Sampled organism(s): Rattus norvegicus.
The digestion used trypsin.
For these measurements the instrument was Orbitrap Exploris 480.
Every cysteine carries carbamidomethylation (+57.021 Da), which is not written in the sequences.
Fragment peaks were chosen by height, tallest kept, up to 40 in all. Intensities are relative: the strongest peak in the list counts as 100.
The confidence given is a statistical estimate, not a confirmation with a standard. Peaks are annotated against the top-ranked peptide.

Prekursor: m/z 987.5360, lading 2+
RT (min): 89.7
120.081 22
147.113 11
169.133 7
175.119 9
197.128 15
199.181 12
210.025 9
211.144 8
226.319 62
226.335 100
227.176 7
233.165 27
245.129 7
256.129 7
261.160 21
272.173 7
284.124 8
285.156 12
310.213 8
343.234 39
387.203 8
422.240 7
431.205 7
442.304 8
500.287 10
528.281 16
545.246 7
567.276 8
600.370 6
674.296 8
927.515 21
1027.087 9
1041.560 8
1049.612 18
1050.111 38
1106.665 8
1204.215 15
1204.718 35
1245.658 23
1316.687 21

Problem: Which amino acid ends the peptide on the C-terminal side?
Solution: Lysine, written K.

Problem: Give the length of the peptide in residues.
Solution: It contains 19 residues.

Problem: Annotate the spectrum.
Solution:
* 147.113 = y(1)+
* 343.234 = y(3)+
* 442.304 = y(4)+
* 600.370 = y(6)+
* 927.515 = y(9)+
* 1041.560 = y(10)+
* 1245.658 = y(12)+
* 1316.687 = y(13)+
* 261.160 = b(2)+
* 528.281 = b(5)-NH3+
* 233.165 = a(2)+
* 285.156 = int LGN
* 120.081 = immonium F

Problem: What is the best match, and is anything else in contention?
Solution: FLLGNLAGFNPETASVPVK [almost certain]

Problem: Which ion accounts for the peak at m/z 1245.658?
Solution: That peak, m/z 1245.658, is y(12)+: the last 12 residues (GFNPETASVPVK), charge 1+.